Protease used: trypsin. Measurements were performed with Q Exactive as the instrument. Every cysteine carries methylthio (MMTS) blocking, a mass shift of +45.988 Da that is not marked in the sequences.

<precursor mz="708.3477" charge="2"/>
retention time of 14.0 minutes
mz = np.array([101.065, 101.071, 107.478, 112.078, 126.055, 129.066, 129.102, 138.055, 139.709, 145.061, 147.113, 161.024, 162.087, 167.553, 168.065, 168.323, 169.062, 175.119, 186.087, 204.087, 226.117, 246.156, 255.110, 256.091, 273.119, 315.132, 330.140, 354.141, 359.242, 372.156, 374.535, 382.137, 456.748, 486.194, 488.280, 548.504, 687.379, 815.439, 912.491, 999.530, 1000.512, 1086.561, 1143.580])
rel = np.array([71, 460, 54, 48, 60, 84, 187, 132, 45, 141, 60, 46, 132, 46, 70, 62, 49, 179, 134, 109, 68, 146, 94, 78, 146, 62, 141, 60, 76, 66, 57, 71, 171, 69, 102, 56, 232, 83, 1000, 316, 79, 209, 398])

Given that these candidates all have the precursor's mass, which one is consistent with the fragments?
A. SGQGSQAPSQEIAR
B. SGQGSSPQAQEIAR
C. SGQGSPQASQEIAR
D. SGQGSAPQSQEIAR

SGQGSSPQAQEIAR, candidate B. The b and y ion matches total 10 for A, 14 for B, 10 for C and 10 for D.

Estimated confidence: secure, 99%
Labelled peaks:
175.119 y1
246.156 y2
359.242 y3
488.280 y4
687.379 y6
815.439 y7
912.491 y8
456.748 y8 2+
999.530 y9
1086.561 y10
1143.580 y11
145.061 b2
273.119 b3
330.140 b4
255.110 b3-H2O
256.091 b3-NH3
486.194 b6-H2O
186.087 int. GQ
226.117 int. PQ
101.071 Imm-Q